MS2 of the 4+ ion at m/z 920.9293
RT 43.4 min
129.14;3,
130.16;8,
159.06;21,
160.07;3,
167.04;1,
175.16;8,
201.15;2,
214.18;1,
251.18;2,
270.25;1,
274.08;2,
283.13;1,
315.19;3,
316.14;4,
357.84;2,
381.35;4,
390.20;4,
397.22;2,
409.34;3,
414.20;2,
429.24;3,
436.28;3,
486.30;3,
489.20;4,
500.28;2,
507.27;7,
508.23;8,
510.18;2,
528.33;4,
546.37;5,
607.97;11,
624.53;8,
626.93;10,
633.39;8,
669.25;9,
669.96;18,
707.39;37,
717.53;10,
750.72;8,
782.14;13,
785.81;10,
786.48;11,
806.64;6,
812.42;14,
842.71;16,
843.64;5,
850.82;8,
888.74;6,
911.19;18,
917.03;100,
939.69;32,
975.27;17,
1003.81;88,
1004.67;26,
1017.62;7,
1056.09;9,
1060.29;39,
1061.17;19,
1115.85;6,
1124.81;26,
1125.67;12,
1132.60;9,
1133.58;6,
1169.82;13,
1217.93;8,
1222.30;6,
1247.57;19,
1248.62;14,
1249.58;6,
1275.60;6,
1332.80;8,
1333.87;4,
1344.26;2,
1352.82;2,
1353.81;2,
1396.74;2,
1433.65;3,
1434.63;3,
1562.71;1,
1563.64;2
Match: RLSENNCSLDDWEIGAGHLSSSAFNSEKNESKR
Probability correct: 0.99
Modified residues: none; Monoisotopic mass: 3679.6921 Da; Precursor error: -1.1 ppm; Share of listed intensity explained: 62%; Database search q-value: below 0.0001; From protein: LIM domain and actin-binding protein 1 (Lima1, Q9ERG0); Location: 223-255; Organism: Mus musculus
Fragment annotation: a1+ (129.14), immonium W (159.06), y1+ (175.16), b2+ (270.25), b6++ (357.84), y6++ (381.35), y3+ (390.20), b7++ (409.34), b4+ (486.30), y8++ (489.20), y9++ (546.37), y16+++ (607.97), b11++ (624.53), y17+++ (626.93), y5+ (633.39), y20+++ (707.39), b12++ (717.53), b13++ (782.14), y22+++ (812.42), y15++ (842.71), y23+++ (850.82), y16++ (911.19), y17++ (939.69), y18++ (975.27), y19++ (1003.81), b9+ (1017.62), b19++ (1056.09), y20++ (1060.29), y21++ (1124.81), b10+ (1132.60), b10+ M+1 (1133.58), b32+++ or y32-H2O+++ (1169.82), y22++ (1217.93), b23++ (1222.30), b11+ (1247.57), b11+ M+1 (1248.62), y24++ (1332.80), b25++ (1352.82), y12+ (1396.74), b12+ (1433.65), b12+ M+1 (1434.63), b13+ (1562.71)

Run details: The analysed material came from Mus musculus. Experimental condition: strain: TX1072 female embryonic stem cell line or derived clone; material: embryonic stem cell nuclear extract; extract: anti-FLAG immunoprecipitation, on-bead digest. Proteins were subjected to digestion with trypsin. Instrument = Orbitrap Fusion; fragmentation = HCD. Fragment tolerance: 0.5 m/z.